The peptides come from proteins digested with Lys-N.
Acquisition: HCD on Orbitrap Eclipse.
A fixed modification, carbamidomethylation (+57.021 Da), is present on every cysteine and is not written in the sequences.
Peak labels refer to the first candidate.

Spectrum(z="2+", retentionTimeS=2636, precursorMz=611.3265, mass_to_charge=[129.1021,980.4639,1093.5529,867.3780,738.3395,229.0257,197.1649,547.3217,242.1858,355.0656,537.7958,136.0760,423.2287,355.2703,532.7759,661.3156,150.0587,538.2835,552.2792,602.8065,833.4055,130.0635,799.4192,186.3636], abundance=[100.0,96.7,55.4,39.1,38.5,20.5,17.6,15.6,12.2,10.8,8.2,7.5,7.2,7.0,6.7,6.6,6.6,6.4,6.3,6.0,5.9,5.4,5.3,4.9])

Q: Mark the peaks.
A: 423.2287 = y3+ | 552.2792 = y4+ | 738.3395 = y6+ | 867.3780 = y7+ | 980.4639 = y8+ | 1093.5529 = y9+ | 242.1858 = b2+ | 355.2703 = b3+ | 799.4192 = b7+ | 602.8065 = prec-NH3++

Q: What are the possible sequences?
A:
* KLLEGEETRF (high)

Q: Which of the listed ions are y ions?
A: y3, y4, y6, y7, y8 and y9.

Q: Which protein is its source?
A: Alpha-internexin (INA, Q16352), residues 398 to 407; number of other genes with the same peptide: 1.

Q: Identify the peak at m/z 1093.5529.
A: m/z 1093.5529 corresponds to y9+, i.e. the last 9 residues (LLEGEETRF), charge 1+.

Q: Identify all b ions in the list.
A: b2, b3 and b7.